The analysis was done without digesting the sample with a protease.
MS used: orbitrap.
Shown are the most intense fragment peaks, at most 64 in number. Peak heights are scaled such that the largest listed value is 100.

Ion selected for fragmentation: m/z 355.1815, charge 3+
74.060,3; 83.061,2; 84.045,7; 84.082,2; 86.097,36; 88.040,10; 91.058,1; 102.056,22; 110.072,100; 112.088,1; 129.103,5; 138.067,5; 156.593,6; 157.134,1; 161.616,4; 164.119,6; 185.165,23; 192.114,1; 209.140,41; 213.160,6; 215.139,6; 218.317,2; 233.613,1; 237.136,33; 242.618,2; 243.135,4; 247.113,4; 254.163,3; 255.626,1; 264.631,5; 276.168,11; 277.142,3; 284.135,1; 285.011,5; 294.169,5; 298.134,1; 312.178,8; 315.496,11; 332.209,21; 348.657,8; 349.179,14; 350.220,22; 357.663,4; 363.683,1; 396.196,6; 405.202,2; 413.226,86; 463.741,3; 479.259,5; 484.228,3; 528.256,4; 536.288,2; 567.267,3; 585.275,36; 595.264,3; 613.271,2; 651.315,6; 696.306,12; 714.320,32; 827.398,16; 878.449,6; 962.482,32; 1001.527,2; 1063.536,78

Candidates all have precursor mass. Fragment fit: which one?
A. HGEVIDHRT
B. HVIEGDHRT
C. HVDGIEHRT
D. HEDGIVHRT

(B)
Matching b and y ions: 7 for A, 14 for B, 6 for C and 4 for D.

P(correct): 0.99
Annotated peaks: 276.168 -> y2, 413.226 -> y3, 528.256 -> y4, 264.631 -> y4^2, 585.275 -> y5, 714.320 -> y6, 357.663 -> y6^2, 827.398 -> y7, 463.741 -> y8^2, 237.136 -> b2, 350.220 -> b3, 479.259 -> b4, 536.288 -> b5, 651.315 -> b6, 102.056 -> y1-H2O, 396.196 -> y3-NH3, 255.626 -> y4-H2O^2, 567.267 -> y5-H2O, 284.135 -> y5-H2O^2, 696.306 -> y6-H2O, 348.657 -> y6-H2O^2, 405.202 -> y7-H2O^2, 332.209 -> b3-H2O, 209.140 -> a2, 349.179 -> parent-H2O^3, 1063.536 -> parent, 185.165 -> internal VI-CO, 213.160 -> internal VI, 215.139 -> internal IE-CO, 243.135 -> internal IE, 294.169 -> internal HR, 74.060 -> imm. T, 84.045 -> imm. E-H2O, 86.097 -> imm. L/I, 88.040 -> imm. D, 110.072 -> imm. H, 112.088 -> imm. R-NH3